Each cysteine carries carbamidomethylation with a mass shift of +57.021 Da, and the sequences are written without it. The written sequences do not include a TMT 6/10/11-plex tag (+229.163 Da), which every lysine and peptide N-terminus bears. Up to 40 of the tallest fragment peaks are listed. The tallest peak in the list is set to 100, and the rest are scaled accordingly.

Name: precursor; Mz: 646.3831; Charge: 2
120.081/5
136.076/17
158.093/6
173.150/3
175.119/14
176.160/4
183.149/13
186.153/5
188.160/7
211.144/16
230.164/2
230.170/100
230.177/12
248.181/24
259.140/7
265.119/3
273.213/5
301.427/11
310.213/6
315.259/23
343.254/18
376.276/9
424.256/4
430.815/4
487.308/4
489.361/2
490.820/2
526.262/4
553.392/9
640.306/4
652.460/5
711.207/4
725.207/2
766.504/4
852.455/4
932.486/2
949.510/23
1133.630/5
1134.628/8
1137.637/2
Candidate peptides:
#1 LPLVNSYTR [0.99]
Modifications: only the fixed ones
Chemical formula: C56[13C]4H99N14[15N]O16
Explained intensity: 62%
Backbone bonds with an ion: 6 of 8
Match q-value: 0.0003
Source protein: Huntingtin (Htt, P42859)
Location: 2379-2387
Observed mass: 1290.752 Da
Order not shown by the fragments: S6-T8
Labelled peaks:
mz,ion
175.119,y1
526.262,y4
640.306,y5
852.455,y7
949.510,y8
343.254,b1
553.392,b3
652.460,b4
766.504,b5
158.093,y1-NH3
259.140,y2-NH3
932.486,y8-NH3
315.259,a1
310.213,internal-PLV
424.256,internal-PLVN
136.076,imm Y
230.170,intact tag

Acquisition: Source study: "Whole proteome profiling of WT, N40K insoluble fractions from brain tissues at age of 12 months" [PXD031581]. This one is from Mus musculus. Insoluble proteome of hippocampus from 12-month-old wild-type and N40K transgenic mice (splicing-related Alzheimer's disease model) was profiled to find protein changes in insoluble fractions. Samples were TMT-multiplexed and fractionated by basic pH reverse-phase chromatography before LC-MS/MS. Sample details: run type: fraction series; material: hippocampus; time: 12 months of age; extract: RIPA-insoluble fraction (8 M urea, 2% SDS); tmt mix: wild type and N40K transgenic; fraction: 32. Digestion was done with trypsin. Tandem mass spectra were obtained on Q Exactive HF by means of HCD fragmentation.